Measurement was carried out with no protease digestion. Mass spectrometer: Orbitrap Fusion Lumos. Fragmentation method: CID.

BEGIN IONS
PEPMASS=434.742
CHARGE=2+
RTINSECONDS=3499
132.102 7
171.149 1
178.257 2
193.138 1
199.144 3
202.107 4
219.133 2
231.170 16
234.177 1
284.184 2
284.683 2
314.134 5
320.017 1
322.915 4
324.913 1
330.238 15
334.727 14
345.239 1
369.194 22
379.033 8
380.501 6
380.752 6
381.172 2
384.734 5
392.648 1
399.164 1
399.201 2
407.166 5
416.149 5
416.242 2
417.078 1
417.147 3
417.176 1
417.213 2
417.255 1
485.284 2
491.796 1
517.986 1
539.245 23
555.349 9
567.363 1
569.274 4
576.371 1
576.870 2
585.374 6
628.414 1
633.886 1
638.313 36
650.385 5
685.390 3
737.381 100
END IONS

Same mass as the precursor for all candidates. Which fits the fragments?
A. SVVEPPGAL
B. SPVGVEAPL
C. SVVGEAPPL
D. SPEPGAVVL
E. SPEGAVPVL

D fits best. Matches among the b and y ions: 2 for A, 2 for B, 2 for C, 8 for D and 6 for E.

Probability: 99%
Interpreted peaks:
132.102 → y1
231.170 → y2
330.238 → y3
555.349 → y6
314.134 → b3
539.245 → b6
638.313 → b7
737.381 → b8
171.149 → internal VV-CO
199.144 → internal VV